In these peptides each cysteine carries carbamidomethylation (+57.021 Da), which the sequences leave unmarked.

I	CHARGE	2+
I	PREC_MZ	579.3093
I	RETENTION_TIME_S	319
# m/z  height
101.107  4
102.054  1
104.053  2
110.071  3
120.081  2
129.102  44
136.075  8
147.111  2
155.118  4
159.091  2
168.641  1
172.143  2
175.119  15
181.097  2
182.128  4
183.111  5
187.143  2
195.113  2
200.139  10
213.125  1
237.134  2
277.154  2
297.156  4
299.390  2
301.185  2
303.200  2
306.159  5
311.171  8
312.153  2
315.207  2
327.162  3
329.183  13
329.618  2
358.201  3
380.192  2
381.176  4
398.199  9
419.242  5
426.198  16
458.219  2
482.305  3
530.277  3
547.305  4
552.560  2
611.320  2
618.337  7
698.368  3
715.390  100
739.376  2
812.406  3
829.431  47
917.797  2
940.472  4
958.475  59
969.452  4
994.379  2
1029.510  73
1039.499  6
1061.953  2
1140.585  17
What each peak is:
175.119 y_1+
306.159 y_2+
419.242 y_3+
547.305 y_4+
618.337 y_5+
715.390 y_6+
358.201 y_6++
829.431 y_7+
958.475 y_8+
1029.510 y_9+
200.139 b_2+
329.183 b_3+
611.320 b_6+
739.376 b_7+
530.277 y_4-NH3+
698.368 y_6-NH3+
812.406 y_7-NH3+
940.472 y_8-H2O+
182.128 b_2-H2O+
183.111 b_2-NH3+
311.171 b_3-H2O+
312.153 b_3-NH3+
426.198 b_4-NH3+
297.156 b_6-H2O++
101.107 a_1+
172.143 a_2+
301.185 a_3+
102.054 imm E
104.053 imm M
Leading candidate: KAENPAQLMR
Assignment confidence: almost certain, 99%
Alternative assignments: none found
PTMs: none | Calculated mass: 1156.6023 Da | Share of listed intensity explained: 74% | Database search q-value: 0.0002 | Measured neutral mass: 1156.604 Da

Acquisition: Digest: trypsin. The instrument used was Orbitrap Fusion Lumos.